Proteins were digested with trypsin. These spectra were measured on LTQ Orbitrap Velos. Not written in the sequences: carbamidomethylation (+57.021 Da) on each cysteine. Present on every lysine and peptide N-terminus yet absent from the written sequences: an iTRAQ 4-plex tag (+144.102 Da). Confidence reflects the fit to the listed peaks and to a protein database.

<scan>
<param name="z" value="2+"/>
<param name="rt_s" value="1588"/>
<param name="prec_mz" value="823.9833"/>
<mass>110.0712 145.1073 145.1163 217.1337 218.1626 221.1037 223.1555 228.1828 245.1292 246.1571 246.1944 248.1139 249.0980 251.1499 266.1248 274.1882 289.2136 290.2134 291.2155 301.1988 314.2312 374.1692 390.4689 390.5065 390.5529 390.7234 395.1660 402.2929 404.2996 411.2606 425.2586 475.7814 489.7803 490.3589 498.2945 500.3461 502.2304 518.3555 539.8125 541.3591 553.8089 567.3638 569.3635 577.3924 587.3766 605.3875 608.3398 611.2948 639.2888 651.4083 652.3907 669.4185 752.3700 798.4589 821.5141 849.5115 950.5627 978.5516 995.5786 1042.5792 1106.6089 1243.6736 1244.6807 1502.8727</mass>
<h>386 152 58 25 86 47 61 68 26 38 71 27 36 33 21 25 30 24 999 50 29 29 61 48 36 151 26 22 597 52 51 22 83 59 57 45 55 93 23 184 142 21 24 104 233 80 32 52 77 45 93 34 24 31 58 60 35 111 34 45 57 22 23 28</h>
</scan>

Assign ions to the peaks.
291.22,y1
404.30,y2
541.36,y3
669.42,y4
798.46,y5
1042.58,y7
246.16,b1
518.36,b2
605.39,b3
849.51,b5
425.26,b5^2
978.55,b6
489.78,b6^2
1106.61,b7
553.81,b7^2
1243.67,b8
274.19,y1-NH3
651.41,y4-H2O
652.39,y4-NH3
500.35,b2-H2O
587.38,b3-H2O
218.16,a1
490.36,a2
577.39,a3
821.51,a5
950.56,a6
217.13,PF-CO internal
223.16,HI-CO internal
245.13,PF internal
251.15,HI internal
266.12,QH internal
374.17,PFE internal
395.17,EQH internal
502.23,PFEQ internal
639.29,PFEQH internal
752.37,PFEQHI internal
110.07,imm(H)
1244.68,b8 M+1

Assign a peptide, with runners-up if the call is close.
TKSPFEQHIK
Confidence: 99%

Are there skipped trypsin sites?
1, located after K2.

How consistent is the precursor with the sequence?
Calculation gives m/z 823.9831, hence an error of +0.2 ppm.

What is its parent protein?
Protein FAM3C (FAM3C, Q92520), residues 192 to 201.